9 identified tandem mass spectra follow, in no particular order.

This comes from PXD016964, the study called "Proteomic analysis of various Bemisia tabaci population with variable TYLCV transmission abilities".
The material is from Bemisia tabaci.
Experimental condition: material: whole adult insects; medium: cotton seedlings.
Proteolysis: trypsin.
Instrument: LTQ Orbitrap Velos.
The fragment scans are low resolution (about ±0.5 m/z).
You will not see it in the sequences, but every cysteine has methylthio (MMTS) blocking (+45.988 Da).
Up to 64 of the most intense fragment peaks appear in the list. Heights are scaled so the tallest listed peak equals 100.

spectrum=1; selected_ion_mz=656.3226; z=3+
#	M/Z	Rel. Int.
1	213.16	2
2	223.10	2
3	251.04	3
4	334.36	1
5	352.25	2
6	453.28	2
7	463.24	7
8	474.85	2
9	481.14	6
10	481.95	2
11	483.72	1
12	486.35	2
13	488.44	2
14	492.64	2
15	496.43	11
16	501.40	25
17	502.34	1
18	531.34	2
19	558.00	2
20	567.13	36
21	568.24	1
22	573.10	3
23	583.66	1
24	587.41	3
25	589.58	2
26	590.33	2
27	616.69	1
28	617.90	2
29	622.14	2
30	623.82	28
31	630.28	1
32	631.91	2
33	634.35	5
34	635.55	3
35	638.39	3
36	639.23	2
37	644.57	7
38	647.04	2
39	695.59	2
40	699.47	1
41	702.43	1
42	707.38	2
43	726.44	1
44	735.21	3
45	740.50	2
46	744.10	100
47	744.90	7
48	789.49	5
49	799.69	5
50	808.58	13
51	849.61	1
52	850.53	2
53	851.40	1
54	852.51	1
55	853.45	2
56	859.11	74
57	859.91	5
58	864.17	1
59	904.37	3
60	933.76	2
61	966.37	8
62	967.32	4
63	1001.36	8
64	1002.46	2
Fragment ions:
587.41,y5
789.49,y7 +SD
904.37,y8 +D
1001.36,y9 +P
501.40,y9(2+)
558.00,y10(2+) +L
622.14,y11(2+) +K
695.59,y12(2+) +F
744.10,y13(2+) +P
496.43,y13(3+)
808.58,y14(2+) +E
859.11,y15(2+) +T
573.10,y15(3+)
251.04,b2 +TC
481.14,b4 +TE
966.37,b8
567.13,y15-H2O(3+)
463.24,b4-H2O
481.95,b4 iso1
967.32,b8 iso1
1002.46,y9 iso1
Candidates:
1) TCTEPFKLPDSDVVIEK | 99%
Neutral mass: 1965.946 Da

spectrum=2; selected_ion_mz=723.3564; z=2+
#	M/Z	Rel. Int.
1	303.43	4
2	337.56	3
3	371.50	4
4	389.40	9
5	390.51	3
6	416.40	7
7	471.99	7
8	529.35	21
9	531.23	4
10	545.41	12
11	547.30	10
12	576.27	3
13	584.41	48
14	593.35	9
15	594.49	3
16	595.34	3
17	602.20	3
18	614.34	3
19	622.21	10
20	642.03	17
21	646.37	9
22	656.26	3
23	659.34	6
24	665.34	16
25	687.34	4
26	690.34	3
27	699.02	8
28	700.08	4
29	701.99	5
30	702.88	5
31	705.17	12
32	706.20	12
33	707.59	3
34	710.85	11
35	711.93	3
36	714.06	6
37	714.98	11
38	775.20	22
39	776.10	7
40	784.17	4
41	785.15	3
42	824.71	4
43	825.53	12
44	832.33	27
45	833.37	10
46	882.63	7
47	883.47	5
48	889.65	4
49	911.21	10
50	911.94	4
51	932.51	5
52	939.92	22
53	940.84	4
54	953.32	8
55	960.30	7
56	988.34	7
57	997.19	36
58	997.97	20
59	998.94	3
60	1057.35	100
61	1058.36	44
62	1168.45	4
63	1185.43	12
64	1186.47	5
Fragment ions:
547.30,y4
775.20,y6 +PM
832.33,y7 +G
960.30,y8 +Q
1057.35,y9 +P
1185.43,y10 +Q
593.35,y10(2+)
642.03,y11(2+) +P
614.34,b5
1168.45,y10-NH3
529.35,y9(2+) or y4-H2O
776.10,y6 iso1
833.37,y7 iso1
1058.36,y9 iso1
1186.47,y10 iso1
Candidates:
1) YPQPQGPMMIQR | 99%
Neutral mass: 1444.698 Da

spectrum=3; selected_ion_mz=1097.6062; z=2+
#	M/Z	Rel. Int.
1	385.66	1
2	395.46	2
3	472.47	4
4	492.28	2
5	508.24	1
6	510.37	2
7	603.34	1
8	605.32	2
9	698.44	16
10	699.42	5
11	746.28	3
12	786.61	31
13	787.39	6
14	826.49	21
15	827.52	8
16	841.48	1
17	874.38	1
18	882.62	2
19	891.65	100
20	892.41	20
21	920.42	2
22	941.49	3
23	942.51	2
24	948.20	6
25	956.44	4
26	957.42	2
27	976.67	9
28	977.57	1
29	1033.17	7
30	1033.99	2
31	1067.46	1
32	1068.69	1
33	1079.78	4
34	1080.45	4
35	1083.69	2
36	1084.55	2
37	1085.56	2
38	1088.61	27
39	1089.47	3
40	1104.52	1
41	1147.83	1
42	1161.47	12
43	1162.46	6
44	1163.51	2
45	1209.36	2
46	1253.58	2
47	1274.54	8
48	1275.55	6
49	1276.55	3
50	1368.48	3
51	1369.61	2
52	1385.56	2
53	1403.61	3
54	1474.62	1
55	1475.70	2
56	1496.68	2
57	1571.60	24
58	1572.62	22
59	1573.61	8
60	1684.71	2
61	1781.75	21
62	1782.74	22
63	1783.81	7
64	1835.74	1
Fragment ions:
698.44,y6
826.49,y7 +K
941.49,y8 +D
1104.52,y9 +Y
1161.47,y10 +G
1274.54,y11 +L
1403.61,y12 +E
1571.60,y14 +PA
786.61,y14(2+)
1781.75,y16 +PL
891.65,y16(2+)
948.20,y17(2+) +I
976.67,y18(2+) +G
920.42,b9
1253.58,b12 +LGY
1368.48,b13 +D
1496.68,b14 +K
1385.56,y12-H2O
605.32,b6-H2O
1088.61,precursor-H2O(2+)
699.42,y6 iso1
827.52,y7 iso1
942.51,y8 iso1
1162.46,y10 iso1
1275.55,y11 iso1
1369.61,b13 iso1
1572.62,y14 iso1
1782.74,y16 iso1
Candidates:
1) ELGIPLPAELGYDKPELALR | 99%
Neutral mass: 2193.198 Da

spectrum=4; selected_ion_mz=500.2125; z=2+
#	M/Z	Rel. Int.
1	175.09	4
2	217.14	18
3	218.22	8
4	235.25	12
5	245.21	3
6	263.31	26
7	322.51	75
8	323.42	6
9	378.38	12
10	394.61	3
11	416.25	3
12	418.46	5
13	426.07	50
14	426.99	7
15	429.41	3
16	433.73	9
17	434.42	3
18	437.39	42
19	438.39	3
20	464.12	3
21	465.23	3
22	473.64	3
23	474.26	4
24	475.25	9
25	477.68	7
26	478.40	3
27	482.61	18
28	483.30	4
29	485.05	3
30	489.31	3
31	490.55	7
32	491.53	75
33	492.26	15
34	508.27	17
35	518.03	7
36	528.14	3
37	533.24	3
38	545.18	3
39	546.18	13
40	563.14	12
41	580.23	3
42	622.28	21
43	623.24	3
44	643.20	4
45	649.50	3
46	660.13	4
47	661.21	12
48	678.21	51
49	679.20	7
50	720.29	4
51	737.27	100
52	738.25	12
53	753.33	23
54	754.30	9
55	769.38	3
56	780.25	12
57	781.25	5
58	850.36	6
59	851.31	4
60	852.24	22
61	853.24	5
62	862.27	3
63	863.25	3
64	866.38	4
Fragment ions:
175.09,y1 +R
322.51,y2 +F
437.39,y3 +D
508.27,y4 +A
622.28,y5 +N
737.27,y6 +D
852.24,y7 +D
263.31,b2 +FD
378.38,b3 +D
492.26,b4 +N
563.14,b5 +A
678.21,b6 +D
720.29,y6-NH3
245.21,b2-H2O
474.26,b4-H2O
475.25,b4-NH3
545.18,b5-H2O
546.18,b5-NH3
661.21,b6-NH3
235.25,a2
491.53,precursor-H2O(2+)
438.39,y3 iso1
623.24,y5 iso1
679.20,b6 iso1
738.25,y6 iso1
853.24,y7 iso1
Candidates:
1) FDDNADFR | 99%
Neutral mass: 998.410 Da

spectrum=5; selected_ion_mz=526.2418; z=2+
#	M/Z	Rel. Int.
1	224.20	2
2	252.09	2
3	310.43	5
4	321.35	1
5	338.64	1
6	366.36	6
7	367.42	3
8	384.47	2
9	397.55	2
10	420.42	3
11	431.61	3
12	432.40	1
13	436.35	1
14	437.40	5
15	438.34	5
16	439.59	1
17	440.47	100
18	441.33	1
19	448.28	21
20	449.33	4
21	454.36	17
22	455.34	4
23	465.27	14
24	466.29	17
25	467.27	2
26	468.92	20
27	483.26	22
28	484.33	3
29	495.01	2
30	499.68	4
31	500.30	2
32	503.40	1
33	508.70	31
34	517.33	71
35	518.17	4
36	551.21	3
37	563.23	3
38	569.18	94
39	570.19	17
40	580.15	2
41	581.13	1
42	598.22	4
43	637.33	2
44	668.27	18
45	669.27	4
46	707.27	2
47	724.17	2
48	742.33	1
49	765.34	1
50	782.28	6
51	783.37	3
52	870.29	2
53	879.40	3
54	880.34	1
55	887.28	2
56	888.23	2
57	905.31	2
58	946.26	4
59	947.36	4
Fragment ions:
454.36,y4
569.18,y5 +D
668.27,y6 +V
782.28,y7 +N
879.40,y8 +P
440.47,y8(2+)
468.92,y9(2+) +G
483.26,b5
598.22,b6 +D
551.21,y5-H2O
465.27,b5-H2O
466.29,b5-NH3
580.15,b6-H2O
724.17,b8-H2O
887.28,b9-H2O
517.33,precursor-H2O(2+)
455.34,y4 iso1
467.27,b5-NH3 iso1
484.33,b5 iso1
570.19,y5 iso1
669.27,y6 iso1
783.37,y7 iso1
880.34,y8 iso1
Candidates:
1) DGPNVDGSYK | 90%
Neutral mass: 1050.469 Da

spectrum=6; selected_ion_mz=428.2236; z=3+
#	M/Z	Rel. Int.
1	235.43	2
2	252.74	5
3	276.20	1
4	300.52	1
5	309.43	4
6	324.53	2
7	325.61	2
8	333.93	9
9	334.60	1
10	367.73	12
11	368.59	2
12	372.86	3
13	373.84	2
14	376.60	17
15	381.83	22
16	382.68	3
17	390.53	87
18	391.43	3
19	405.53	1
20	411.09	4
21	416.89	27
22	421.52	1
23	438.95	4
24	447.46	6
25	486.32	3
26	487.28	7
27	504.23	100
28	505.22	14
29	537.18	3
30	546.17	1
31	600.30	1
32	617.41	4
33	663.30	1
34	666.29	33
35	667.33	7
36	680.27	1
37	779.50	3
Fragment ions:
504.23,y4
252.74,y4(2+)
617.41,y5 +L
309.43,y5(2+)
537.18,b5
666.29,b6 +E
333.93,b6(2+)
779.50,b7 +L
390.53,b7(2+)
447.46,b8(2+) +N
486.32,y4-H2O
487.28,y4-NH3
505.22,y4 iso1
667.33,b6 iso1
Candidates:
1) SHVVNELNNTR | 99%
Neutral mass: 1281.649 Da

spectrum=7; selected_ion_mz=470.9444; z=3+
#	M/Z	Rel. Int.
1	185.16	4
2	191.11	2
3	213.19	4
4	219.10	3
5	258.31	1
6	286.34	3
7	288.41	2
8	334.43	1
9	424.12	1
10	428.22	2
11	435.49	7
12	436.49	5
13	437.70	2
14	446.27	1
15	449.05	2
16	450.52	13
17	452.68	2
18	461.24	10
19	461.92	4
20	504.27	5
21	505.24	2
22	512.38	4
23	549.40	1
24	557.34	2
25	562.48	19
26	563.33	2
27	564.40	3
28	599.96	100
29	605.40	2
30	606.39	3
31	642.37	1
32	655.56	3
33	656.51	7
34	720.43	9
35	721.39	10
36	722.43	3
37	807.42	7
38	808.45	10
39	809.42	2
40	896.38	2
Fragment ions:
557.34,y5
450.52,y8(2+) +VKD
564.40,y10(2+) +ID
599.96,y11(2+) +A
656.51,y12(2+) +I
213.19,b2 +VI
512.38,b5 +AID
721.39,b7-H2O
185.16,a2
Candidates:
1) VIAIDVKDPLAEK | 90%
Neutral mass: 1409.811 Da

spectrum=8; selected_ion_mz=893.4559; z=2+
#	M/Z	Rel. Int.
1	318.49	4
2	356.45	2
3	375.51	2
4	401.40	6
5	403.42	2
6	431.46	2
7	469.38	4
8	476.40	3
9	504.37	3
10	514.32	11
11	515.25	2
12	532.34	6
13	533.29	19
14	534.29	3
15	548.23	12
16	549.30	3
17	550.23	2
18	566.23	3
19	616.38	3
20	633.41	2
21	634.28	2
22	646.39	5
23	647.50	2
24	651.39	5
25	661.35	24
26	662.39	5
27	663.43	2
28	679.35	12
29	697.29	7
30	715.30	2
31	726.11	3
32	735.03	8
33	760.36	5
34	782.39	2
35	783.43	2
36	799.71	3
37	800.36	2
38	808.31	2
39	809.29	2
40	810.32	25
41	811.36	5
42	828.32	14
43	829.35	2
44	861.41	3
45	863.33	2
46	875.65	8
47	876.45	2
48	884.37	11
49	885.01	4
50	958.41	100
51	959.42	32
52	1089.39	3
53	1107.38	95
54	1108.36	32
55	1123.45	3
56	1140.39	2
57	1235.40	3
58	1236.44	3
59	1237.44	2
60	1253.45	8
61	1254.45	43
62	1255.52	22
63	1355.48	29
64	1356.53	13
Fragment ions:
476.40,y4
533.29,y5 +G
646.39,y6 +L
760.36,y7 +N
861.41,y8 +T
958.41,y9 +P
1107.38,y10 +C
1254.45,y11 +F
1355.48,y12 +T
735.03,y13(2+) +L
808.31,y14(2+) +F
532.34,b5
679.35,b6 +F
828.32,b7 +C
1140.39,b10 +PTN
1253.45,b11 +L
1089.39,y10-H2O
514.32,b5-H2O
661.35,b6-H2O
810.32,b7-H2O
1123.45,b10-NH3
1235.40,b11-H2O
504.37,a5
651.39,a6
800.36,a7
884.37,precursor-H2O(2+)
534.29,y5 iso1
647.50,y6 iso1
662.39,b6-H2O iso1
811.36,b7-H2O iso1
829.35,b7 iso1
959.42,y9 iso1
1108.36,y10 iso1
1255.52,y11 iso1
1356.53,y12 iso1
Candidates:
1) LGFLTFCPTNLGTTVR | 99%
Neutral mass: 1784.897 Da

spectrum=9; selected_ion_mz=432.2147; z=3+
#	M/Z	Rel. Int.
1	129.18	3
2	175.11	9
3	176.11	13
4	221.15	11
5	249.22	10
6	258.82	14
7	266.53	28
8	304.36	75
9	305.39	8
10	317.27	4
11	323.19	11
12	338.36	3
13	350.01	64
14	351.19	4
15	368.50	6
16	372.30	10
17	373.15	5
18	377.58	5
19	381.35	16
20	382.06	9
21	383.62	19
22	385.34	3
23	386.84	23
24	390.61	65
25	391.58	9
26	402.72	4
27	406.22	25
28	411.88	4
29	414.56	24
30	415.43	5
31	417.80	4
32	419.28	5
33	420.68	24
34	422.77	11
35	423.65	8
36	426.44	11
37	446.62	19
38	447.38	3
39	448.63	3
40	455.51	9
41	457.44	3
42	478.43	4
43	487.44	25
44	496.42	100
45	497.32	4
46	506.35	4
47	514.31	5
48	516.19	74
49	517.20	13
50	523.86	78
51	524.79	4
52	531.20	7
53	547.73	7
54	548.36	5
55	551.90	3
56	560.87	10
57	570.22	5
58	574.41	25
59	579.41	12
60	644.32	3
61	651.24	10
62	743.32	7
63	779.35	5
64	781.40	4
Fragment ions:
175.11,y1 +R
304.36,y2 +E
419.28,y3 +D
516.19,y4 +P
258.82,y4(2+)
644.32,y5 +K
781.40,y6 +H
455.51,y7(2+) +Q
523.86,y8(2+) +H
350.01,y8(3+)
574.41,y9(2+) +T
249.22,b2 +FT
514.31,b4 +HQ
651.24,b5 +H
779.35,b6 +K
390.61,b6(2+)
496.42,b8(2+) +PD
560.87,b9(2+) +E
381.35,b6-H2O(2+)
487.44,b8-H2O(2+)
221.15,a2
426.44,precursor-H2O(3+)
517.20,y4 iso1
Candidates:
1) FTHQHKPDER | 99%
Neutral mass: 1293.622 Da